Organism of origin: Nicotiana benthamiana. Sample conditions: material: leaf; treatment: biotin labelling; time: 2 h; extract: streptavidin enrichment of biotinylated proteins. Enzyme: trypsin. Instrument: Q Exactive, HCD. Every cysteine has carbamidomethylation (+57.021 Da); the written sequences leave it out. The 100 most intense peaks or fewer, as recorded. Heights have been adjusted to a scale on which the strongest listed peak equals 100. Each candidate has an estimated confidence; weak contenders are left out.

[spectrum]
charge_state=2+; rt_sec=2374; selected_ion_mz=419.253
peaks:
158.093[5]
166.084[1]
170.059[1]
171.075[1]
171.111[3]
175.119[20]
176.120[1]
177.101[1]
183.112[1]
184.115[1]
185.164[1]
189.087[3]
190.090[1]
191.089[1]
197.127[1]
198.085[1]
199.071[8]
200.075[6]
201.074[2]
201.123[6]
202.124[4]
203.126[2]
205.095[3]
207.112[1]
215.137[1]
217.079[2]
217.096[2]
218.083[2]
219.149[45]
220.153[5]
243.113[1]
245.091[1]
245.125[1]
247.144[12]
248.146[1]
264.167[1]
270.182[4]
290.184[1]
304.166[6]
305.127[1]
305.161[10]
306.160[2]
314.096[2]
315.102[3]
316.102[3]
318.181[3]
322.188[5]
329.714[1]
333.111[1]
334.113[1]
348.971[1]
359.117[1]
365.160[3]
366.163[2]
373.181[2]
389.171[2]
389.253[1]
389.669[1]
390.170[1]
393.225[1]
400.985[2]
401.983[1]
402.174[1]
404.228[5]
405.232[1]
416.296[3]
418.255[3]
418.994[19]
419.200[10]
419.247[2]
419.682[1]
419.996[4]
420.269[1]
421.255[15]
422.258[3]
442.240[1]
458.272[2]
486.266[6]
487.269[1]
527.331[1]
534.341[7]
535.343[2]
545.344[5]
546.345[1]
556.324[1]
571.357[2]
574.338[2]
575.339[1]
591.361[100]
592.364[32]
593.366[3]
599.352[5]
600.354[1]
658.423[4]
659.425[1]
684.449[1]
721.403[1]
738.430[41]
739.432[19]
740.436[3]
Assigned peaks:
175.119,y(1) +R
322.188,y(2) +F
421.255,y(3) +V
534.341,y(4) +I
591.361,y(5) +G
738.430,y(6) +F
247.144,b(2) +VF
304.166,b(3) +G
158.093,y(1)-NH3
305.161,y(2)-NH3
404.228,y(3)-NH3
574.338,y(5)-NH3
721.403,y(6)-NH3
219.149,a(2)
270.182,internal GIV
318.181,internal FGI
176.120,y(1) isotope
220.153,a(2) isotope
248.146,b(2) isotope
405.232,y(3)-NH3 isotope
422.258,y(3) isotope
535.343,y(4) isotope
575.339,y(5)-NH3 isotope
592.364,y(5) isotope
593.366,y(5) 2nd isotope
739.432,y(6) isotope
740.436,y(6) 2nd isotope
Candidate: VFGIVFR (firm)
Mods: none | Formula: C42H64N10O8 | Intensity explained: 68% | Cleavages seen: 6 of 6 | Neutral mass: 836.491 Da | Residues the ladder does not order: none